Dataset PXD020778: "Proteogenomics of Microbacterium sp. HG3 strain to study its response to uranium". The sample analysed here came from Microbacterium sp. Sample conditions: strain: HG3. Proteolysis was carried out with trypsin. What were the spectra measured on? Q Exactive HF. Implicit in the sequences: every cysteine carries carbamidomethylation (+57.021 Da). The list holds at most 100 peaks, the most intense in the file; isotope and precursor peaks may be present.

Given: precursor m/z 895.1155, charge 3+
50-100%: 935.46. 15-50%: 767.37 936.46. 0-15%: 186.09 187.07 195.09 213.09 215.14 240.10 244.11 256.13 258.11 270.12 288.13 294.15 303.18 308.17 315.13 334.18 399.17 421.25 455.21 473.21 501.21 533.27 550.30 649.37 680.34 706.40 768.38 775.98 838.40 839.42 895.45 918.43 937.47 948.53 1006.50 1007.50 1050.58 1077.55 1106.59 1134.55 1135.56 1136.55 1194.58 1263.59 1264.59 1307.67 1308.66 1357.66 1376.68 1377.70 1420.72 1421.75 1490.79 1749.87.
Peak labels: 303.18 [y3+ +GAR]; 533.27 [y5+ +TE]; 680.34 [y6+ +F]; 767.37 [y7+ +S]; 838.40 [y8+ +A]; 935.46 [y9+ +P]; 1006.50 [y10+ +A]; 1077.55 [y11+ +A]; 1134.55 [y12+ +G]; 1263.59 [y13+ +E]; 1376.68 [y14+ +I]; 258.11 [b3+ +GAE]; 315.13 [b4+ +G]; 501.21 [b5+ +W]; 1194.58 [b11+]; 1307.67 [b12+ +L]; 1420.72 [b13+ +I]; 918.43 [y9-NH3+]; 240.10 [b3-H2O+]; 473.21 [a5+]; 187.07 [int EG]; 195.09 [int GH]; 244.11 [int GW]; 256.13 [int PAS]; 270.12 [int WT-H2O]; 288.13 [int WT]; 294.15 [int VGH]; 308.17 [int GHL]; 768.38 [y7+ isotope]; 936.46 [y9+ isotope]; 937.47 [y9+ 2nd isotope]; 1007.50 [y10+ isotope]; 1135.56 [y12+ isotope]; 1264.59 [y13+ isotope]
Suggested sequence: GAEGWTWLVGHLIEGAAPASFTEGAR
ID confidence: 99%
Other possibilities: none
Molecular formula: C122H179N33O36 | Calculated monoisotopic mass: 2682.3190 Da | Error: +2.1 ppm | Observed mass: 2682.325 Da | Residues the ladder does not order: G1-E3, T6-H11, T22-E23, G24-R26